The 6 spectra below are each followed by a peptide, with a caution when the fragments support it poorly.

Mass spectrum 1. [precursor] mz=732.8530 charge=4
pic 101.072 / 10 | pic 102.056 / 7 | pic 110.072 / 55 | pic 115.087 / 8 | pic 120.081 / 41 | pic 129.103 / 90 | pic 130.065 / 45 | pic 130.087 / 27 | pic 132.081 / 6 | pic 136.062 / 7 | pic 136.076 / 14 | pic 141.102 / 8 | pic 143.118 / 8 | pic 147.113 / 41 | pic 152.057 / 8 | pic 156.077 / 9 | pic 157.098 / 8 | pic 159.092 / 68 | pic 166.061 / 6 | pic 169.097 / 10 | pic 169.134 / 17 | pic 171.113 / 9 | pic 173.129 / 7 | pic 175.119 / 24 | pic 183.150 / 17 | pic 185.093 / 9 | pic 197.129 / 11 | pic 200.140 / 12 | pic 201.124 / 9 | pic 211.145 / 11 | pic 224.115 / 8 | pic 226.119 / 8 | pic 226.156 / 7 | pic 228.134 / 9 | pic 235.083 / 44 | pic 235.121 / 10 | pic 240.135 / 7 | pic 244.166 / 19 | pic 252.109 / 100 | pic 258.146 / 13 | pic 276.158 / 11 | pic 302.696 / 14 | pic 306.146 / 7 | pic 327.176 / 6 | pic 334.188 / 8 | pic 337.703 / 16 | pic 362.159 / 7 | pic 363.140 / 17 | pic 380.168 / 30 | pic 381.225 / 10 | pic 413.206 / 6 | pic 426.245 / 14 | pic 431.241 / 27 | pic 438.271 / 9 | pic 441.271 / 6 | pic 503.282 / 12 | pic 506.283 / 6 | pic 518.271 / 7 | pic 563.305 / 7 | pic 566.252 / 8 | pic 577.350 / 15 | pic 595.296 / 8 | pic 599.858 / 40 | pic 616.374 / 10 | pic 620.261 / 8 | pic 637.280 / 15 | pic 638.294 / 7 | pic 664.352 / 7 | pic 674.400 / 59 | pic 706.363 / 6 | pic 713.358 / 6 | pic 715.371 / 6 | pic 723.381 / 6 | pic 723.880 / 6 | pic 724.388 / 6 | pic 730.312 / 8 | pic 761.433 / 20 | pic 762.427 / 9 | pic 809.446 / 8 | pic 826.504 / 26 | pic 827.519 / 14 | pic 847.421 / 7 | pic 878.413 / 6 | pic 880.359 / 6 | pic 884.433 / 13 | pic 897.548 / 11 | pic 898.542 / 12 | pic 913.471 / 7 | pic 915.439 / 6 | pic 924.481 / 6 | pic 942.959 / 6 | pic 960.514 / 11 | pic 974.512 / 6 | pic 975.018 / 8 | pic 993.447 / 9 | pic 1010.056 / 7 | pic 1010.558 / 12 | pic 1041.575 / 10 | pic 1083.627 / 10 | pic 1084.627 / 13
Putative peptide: RTS(ph)VSAESLKPVTDNSDNWSPPVHPK
Assignment confidence: 0.45
Competing matches: RT(ph)SVSAESLKPVTDNSDNWSPPVHPK - 0.30; RTSVS(ph)AESLKPVTDNSDNWSPPVHPK - 0.15
The site of the modification is ambiguous.
Peaks accounted for under the best match: imm. E (102.056) | imm. H (110.072) | y1-H2O (129.103) | y1-NH3 (130.087) | y1 (147.113) | imm. W (159.092) | y2-H2O (226.156) | internal-VSA-H2O (240.135) | y2 (244.166) | internal-VSA (258.146) | b3-H3PO4 (327.176) | internal-PVH (334.188) | y6^2+ (337.703) | y3 (381.225) | internal-PVTD (413.206) | b4-H3PO4 (426.245) | internal-PPVH (431.241) | y5 (577.350) | y6 (674.400) | b7-H3PO4 (713.358) | y7 (761.433) | b8-H2O (880.359) | b9-H3PO4 (913.471) | b9-H2O (993.447) | b10-H3PO4 (1041.575)

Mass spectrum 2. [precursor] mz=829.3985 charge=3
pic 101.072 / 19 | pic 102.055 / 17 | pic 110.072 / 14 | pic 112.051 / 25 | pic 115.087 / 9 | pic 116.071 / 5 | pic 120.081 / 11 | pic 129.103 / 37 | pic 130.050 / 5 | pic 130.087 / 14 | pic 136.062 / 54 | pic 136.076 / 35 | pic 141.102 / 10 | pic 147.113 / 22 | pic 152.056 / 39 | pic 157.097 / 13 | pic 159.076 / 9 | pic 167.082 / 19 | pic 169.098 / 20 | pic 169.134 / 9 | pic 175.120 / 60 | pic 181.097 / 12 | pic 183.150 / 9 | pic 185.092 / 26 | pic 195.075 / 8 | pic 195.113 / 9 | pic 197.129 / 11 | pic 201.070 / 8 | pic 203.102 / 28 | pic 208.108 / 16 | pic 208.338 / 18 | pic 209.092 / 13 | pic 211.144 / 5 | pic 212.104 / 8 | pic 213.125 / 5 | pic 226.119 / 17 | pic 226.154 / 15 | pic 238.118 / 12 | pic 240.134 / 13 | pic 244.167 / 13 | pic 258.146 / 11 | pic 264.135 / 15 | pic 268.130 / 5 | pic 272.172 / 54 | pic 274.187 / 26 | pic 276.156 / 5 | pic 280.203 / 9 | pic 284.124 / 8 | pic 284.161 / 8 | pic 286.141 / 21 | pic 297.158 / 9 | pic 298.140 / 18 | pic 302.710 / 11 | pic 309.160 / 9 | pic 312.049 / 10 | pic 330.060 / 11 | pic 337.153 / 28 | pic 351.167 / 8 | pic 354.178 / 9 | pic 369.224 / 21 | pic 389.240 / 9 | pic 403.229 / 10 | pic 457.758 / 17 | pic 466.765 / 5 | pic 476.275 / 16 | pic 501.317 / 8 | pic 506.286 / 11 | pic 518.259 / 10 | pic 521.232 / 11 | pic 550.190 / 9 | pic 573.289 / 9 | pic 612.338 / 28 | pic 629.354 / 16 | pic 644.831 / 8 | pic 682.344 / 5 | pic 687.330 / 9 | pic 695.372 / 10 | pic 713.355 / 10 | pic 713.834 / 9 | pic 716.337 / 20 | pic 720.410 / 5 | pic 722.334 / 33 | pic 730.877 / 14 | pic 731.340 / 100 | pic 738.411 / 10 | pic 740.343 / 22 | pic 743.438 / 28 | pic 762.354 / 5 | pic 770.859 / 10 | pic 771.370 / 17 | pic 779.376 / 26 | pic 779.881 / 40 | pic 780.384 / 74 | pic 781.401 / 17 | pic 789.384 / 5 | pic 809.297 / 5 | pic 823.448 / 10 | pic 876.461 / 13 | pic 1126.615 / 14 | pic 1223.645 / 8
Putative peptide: QPQPSST(ph)APSTTPPSAQPAVSLEK
Assignment confidence: 0.30
Competing matches: QPQPSS(ph)TAPSTTPPSAQPAVSLEK - 0.25; QPQPSSTAPSTT(ph)PPSAQPAVSLEK - 0.15; QPQPS(ph)STAPSTTPPSAQPAVSLEK - 0.10
The site of the modification is ambiguous.
Peaks accounted for under the best match: a1 (101.072) | imm. E (102.055) | y1-H2O (129.103) | y1-NH3 (130.087) | y1 (147.113) | b2-H2O (208.108) | b2-NH3 (209.092) | b2 (226.119) | y2-H2O (258.146) | y2 (276.156) | b3-NH3 (337.153) | b3 (354.178) | y3 (389.240) | y4 (476.275) | b5-NH3 (521.232) | y12^2+ (612.338) | y6-NH3 (629.354) | y7 (743.438) | b8-H3PO4 (779.376) | y11 (1126.615)

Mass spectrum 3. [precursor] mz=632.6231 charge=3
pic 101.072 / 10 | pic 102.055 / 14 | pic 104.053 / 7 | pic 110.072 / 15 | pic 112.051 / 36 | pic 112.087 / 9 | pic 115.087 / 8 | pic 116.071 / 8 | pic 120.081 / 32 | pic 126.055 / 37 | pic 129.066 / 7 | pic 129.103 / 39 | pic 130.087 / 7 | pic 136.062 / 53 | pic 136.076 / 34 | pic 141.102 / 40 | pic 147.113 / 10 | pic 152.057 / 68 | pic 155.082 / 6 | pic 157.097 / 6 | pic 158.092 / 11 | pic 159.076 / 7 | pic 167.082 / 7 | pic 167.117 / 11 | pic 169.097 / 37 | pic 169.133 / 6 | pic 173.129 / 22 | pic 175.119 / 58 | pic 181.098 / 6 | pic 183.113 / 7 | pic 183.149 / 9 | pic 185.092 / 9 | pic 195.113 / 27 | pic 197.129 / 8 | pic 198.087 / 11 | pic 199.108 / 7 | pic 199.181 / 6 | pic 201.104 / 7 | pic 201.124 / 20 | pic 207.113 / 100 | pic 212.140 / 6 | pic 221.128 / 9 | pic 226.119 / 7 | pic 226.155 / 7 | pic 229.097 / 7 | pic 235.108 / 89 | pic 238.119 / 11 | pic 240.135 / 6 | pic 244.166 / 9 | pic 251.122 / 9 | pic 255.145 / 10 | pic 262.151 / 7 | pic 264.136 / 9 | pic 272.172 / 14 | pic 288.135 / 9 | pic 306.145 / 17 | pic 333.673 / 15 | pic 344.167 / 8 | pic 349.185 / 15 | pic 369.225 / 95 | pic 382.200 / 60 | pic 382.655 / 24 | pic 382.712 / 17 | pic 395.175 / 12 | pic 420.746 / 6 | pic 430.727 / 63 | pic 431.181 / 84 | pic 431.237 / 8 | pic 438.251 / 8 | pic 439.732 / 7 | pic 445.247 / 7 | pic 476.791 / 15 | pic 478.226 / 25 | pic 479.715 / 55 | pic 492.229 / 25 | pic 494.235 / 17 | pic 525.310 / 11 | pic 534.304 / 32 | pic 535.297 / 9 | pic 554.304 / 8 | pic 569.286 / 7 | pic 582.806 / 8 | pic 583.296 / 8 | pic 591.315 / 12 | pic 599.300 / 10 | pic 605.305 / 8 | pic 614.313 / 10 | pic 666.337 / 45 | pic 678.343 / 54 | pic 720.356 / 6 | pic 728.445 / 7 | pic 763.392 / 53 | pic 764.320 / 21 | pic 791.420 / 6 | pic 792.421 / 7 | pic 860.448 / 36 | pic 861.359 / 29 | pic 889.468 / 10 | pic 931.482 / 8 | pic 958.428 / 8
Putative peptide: GSANVS(ph)KTS(ph)LISIESSR
Assignment confidence: 0.25
Competing matches: GSANVSKT(ph)S(ph)LISIESSR - 0.20; GS(ph)ANVSKTS(ph)LISIESSR - 0.15; GSANVS(ph)KT(ph)SLISIESSR - 0.10
The site of the modification is ambiguous.
Peaks accounted for under the best match: imm. E (102.055) | imm. R-NH3 (112.087) | y1-NH3 (158.092) | y1 (175.119) | b3-H2O (198.087) | y2 (262.151) | y3 (349.185) | y4 (478.226) | y5 (591.315) | y6 (678.343) | y7 (791.420) | y7 M+1 (792.421) | b16^2+ (861.359)

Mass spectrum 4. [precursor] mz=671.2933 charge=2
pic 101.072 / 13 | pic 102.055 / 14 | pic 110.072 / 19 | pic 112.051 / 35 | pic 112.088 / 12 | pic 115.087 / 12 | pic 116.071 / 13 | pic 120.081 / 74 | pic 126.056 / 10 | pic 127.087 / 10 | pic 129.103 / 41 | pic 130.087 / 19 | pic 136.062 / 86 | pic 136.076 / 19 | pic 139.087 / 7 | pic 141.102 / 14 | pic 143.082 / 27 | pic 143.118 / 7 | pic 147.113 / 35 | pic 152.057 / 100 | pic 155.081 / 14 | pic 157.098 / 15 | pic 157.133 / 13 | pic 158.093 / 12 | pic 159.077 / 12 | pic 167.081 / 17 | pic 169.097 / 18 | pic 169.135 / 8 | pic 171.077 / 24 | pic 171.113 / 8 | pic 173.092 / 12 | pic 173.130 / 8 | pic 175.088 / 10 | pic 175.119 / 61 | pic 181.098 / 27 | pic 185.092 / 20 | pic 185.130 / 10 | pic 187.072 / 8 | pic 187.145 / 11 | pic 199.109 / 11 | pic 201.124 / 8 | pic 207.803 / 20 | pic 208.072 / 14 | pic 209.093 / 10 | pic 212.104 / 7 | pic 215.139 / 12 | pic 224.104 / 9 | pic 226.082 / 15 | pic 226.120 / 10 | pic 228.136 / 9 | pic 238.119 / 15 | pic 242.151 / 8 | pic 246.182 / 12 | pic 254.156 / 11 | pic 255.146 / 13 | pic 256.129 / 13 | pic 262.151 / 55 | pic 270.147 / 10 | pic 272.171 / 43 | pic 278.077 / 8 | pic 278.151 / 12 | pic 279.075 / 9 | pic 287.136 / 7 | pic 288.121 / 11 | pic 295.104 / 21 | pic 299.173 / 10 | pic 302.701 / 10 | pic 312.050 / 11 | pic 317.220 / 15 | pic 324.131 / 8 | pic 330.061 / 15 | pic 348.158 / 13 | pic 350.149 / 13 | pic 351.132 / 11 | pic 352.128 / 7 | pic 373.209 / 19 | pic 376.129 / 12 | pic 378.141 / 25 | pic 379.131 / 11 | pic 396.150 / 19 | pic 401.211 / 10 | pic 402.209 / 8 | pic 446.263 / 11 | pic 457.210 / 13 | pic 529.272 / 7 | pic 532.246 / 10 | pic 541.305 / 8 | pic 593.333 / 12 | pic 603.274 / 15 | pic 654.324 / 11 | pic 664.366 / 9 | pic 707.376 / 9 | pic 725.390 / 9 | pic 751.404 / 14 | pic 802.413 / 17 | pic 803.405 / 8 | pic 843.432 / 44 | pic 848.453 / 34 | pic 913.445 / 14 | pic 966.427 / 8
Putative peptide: (pyro)-QNS(ph)TPSAFEAVK
Assignment confidence: 0.55
Competing matches: (pyro)-QNST(ph)PSAFEAVK - 0.30
The site of the modification is ambiguous.
Peaks accounted for under the best match: imm. Q (101.072) | imm. E (102.055) | imm. F (120.081) | y1-H2O (129.103) | y1-NH3 (130.087) | y1 (147.113) | b2-H2O (208.072) | b2 (226.082) | y2 (246.182) | b3-H3PO4 (295.104) | y3 (317.220) | b4-H3PO4 (396.150) | y4 (446.263) | y5 (593.333) | y6 (664.366) | y7 (751.404) | y8 (848.453)

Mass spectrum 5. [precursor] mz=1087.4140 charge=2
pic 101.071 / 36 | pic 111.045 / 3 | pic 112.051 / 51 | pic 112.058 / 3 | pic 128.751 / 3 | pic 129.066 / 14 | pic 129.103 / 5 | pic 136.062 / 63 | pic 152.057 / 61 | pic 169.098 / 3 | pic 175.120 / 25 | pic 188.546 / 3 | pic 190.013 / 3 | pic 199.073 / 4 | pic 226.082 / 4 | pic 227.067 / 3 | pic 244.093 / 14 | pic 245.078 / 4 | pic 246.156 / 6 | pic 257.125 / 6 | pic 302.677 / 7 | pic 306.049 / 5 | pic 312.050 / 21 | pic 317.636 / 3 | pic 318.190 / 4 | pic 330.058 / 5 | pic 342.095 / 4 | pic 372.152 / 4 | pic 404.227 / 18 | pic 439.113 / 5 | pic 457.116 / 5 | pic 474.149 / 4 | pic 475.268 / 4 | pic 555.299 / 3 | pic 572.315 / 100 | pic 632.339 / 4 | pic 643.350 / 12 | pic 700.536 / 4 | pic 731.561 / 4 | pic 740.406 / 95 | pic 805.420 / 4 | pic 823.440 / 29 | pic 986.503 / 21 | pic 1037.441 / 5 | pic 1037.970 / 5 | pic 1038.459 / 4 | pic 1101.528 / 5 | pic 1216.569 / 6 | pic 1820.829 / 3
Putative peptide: GAQDDDEEDDYT(ph)PAPASAAR
Assignment confidence: 0.99
Competing matches: none in contention
Order not fixed by the main ion series: G1-A2, D5-T12, S17-A18
Peaks accounted for: a2 (101.071) | b2 (129.066) | internal-PA (169.098) | y1 (175.120) | internal-DE-H2O (227.067) | internal-QD (244.093) | internal-DE (245.078) | y2 (246.156) | b3 (257.125) | b4 (372.152) | y4 (404.227) | internal-QDDD (474.149) | y5 (475.268) | y6 (572.315) | y7 (643.350) | y8 (740.406) | y9-H3PO4 (823.440) | y10-H3PO4 (986.503) | y11-H3PO4 (1101.528) | y12-H3PO4 (1216.569)

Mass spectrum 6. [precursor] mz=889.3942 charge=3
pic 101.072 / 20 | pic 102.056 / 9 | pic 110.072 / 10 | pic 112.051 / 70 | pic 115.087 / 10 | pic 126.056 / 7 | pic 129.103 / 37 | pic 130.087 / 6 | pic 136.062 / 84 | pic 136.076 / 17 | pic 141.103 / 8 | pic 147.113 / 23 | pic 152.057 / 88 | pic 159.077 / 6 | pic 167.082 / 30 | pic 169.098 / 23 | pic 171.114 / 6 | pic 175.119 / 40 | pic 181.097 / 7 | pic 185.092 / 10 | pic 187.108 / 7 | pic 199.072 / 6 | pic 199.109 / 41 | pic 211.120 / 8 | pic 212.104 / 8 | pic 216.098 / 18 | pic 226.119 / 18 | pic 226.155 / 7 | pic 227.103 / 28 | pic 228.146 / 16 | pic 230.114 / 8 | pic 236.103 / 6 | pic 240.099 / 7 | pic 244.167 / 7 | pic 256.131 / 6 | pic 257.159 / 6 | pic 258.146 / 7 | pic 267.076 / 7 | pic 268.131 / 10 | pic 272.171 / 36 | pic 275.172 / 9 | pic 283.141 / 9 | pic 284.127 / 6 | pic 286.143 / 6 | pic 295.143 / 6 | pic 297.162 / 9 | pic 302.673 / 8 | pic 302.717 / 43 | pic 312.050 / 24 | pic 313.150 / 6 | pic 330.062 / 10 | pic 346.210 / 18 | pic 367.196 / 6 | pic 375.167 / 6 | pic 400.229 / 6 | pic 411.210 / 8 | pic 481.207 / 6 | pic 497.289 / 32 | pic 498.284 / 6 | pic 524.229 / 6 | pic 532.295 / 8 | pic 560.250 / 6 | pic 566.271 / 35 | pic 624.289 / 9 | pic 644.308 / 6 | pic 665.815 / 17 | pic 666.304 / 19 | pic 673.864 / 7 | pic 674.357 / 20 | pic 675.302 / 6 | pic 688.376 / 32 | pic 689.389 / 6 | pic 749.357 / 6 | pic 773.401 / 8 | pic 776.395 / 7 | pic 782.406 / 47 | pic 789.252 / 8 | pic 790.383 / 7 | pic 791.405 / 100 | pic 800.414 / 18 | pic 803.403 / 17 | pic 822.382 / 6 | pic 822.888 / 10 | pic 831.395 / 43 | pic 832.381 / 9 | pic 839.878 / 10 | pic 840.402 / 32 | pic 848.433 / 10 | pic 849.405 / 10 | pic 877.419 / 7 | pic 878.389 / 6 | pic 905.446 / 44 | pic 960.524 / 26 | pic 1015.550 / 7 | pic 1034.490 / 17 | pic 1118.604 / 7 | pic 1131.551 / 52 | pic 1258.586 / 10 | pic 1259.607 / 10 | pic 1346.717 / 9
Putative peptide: VS(ph)PTSTGHQEGTTTAPEGGGTTWAQK
Assignment confidence: 0.50
Competing matches: VSPTS(ph)TGHQEGTTTAPEGGGTTWAQK - 0.20; VSPT(ph)STGHQEGTTTAPEGGGTTWAQK - 0.10; VSPTST(ph)GHQEGTTTAPEGGGTTWAQK - 0.10
The site of the modification is ambiguous.
Peaks accounted for under the best match: imm. Q (101.072) | imm. E (102.056) | imm. H (110.072) | y1-H2O (129.103) | y1-NH3 (130.087) | y1 (147.113) | b2-H3PO4 (169.098) | internal-GGT (216.098) | y2-H2O (257.159) | y2-NH3 (258.146) | b2 (267.076) | internal-PTS-H2O (268.131) | y2 (275.172) | internal-PEG (284.127) | internal-PTS (286.143) | y3 (346.210) | b4-H3PO4 (367.196) | y4 (532.295) | y11^2+ (566.271) | b8-H3PO4 (749.357) | y7-H2O (773.401) | y7 (791.405) | y8-NH3 (831.395) | b17-H3PO4^2+ (832.381) | y8 (848.433) | b9-H3PO4 (877.419) | y9 (905.446) | y10 (1034.490) | y11 (1131.551)

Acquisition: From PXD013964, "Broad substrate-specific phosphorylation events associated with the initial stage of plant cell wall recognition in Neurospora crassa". The sample was obtained from Neurospora crassa. The protein sample was treated with trypsin for digestion. Source instrument: Q Exactive.